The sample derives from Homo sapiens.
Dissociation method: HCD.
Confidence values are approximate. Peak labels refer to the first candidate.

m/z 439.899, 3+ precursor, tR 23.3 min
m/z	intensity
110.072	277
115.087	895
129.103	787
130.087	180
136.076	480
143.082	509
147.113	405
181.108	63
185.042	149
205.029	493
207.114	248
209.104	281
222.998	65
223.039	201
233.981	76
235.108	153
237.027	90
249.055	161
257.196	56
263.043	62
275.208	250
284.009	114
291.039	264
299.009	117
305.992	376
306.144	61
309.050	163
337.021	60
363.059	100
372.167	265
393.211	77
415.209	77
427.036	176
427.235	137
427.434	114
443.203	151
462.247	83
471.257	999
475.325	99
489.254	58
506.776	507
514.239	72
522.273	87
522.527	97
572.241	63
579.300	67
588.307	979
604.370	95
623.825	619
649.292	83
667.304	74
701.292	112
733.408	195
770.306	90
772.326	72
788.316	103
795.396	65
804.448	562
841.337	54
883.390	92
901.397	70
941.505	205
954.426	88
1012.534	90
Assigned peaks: 110.072 (imm H), 115.087 (a2), 129.103 (y1-H2O), 130.087 (y1-NH3), 136.076 (imm Y), 143.082 (b2), 147.113 (y1), 181.108 (internal-AH-CO), 207.114 (internal-AY-CO), 209.104 (internal-AH), 235.108 (internal-AY), 257.196 (y2-H2O), 275.208 (y2), 306.144 (b3), 372.167 (internal-YAH), 443.203 (internal-AYAH), 462.247 (y8-H2O^2+), 471.257 (y8^2+), 475.325 (y4), 506.776 (y9^2+), 514.239 (b5), 579.300 (y10-H2O^2+), 588.307 (y10^2+), 604.370 (y5), 623.825 (y11^2+), 733.408 (y6), 804.448 (y7), 941.505 (y8)
Shortlist:
  AAYAHAEESIKK, probability 99%
PTMs: none
Matched intensity: 69%
Bond coverage: 10 of 11
Protein: 2-hydroxyacyl-CoA lyase 1 (HACL1, Q9UJ83)
Observed mass: 1316.675 Da